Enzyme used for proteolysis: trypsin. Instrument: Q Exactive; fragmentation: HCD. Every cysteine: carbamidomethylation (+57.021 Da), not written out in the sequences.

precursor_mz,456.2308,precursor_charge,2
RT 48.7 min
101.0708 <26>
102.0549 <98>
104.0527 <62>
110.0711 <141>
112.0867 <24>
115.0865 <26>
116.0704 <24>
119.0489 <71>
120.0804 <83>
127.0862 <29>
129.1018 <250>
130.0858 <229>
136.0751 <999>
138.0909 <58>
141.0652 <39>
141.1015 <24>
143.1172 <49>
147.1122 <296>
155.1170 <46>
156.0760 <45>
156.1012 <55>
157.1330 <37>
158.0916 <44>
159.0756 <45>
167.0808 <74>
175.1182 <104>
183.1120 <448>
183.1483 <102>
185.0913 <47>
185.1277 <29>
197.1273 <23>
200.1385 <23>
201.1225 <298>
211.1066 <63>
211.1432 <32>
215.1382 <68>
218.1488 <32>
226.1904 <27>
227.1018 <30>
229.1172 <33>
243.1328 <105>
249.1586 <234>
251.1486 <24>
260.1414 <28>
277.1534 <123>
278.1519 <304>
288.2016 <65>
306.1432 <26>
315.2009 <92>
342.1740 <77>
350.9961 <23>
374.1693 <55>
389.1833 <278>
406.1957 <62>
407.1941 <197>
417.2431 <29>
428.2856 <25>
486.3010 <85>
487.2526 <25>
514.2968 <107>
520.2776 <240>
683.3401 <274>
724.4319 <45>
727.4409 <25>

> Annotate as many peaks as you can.
102.0549 [a1], 104.0527 [imm M], 129.1018 [y1-H2O], 130.0858 [y1-NH3], 136.0751 [imm Y], 147.1122 [y1], 201.1225 [a2], 211.1066 [b2-H2O], 215.1382 [int(LE-CO)], 229.1172 [b2], 243.1328 [int(LE)], 249.1586 [int(YL-CO)], 260.1414 [y2-H2O], 277.1534 [int(YL)], 278.1519 [y2], 342.1740 [y5 2+], 374.1693 [b3-H2O], 389.1833 [y3-H2O], 406.1957 [int(YLE)], 407.1941 [y3], 487.2526 [b4-H2O], 520.2776 [y4], 683.3401 [y5]

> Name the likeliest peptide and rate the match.
1. EVYLEMK, probability 99%